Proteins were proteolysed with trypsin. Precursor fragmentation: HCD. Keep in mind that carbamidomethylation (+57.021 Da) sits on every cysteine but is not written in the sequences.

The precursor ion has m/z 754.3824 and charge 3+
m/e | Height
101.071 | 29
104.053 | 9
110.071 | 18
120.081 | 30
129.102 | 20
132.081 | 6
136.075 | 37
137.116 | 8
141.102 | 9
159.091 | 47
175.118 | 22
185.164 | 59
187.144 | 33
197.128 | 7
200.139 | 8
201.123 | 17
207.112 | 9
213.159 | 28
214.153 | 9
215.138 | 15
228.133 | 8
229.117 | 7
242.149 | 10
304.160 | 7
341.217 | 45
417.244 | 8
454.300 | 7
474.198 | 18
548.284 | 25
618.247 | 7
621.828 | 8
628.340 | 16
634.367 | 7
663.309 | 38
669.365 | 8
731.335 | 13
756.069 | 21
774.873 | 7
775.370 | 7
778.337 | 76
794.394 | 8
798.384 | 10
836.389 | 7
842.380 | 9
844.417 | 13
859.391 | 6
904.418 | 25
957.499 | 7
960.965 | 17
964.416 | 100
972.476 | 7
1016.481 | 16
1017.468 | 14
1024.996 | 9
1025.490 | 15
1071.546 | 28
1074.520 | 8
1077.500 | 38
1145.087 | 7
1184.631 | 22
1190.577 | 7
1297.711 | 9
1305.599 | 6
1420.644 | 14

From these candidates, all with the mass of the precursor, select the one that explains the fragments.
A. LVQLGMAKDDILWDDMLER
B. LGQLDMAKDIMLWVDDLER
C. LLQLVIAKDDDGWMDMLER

A. Count the b and y ions that match: 22 for A, 5 for B and 6 for C.

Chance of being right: 99%
Peak identities: 964.42 is y_7 | 778.34 is y_6 | 185.16 is a_2 | 159.09 is imm. W | 341.22 is b_3 | 1077.50 is y_8 | 663.31 is y_5 | 101.07 is imm. Q | 213.16 is b_2 | 1071.55 is b_10 | 548.28 is y_4 | 904.42 is y_15(2+) | 1184.63 is b_11 | 175.12 is y_1 | 474.20 is y_7-17(2+) | 201.12 is int DI-28 | 960.97 is y_16(2+) | 1016.48 is y_17-17(2+) | 1025.49 is y_17(2+)+i | 1420.64 is y_11 | 242.15 is int QL | 1025.00 is y_17(2+) | 214.15 is int QL-28 | 1297.71 is b_12 | 104.05 is imm. M | 1074.52 is y_18(2+) | 417.24 is y_3 | 200.14 is int AK | 228.13 is int VQ | 304.16 is y_2 | 1190.58 is y_9 | 775.37 is y_12(2+)+i | 454.30 is b_4 | 229.12 is int DI | 774.87 is y_12(2+) | 1305.60 is y_10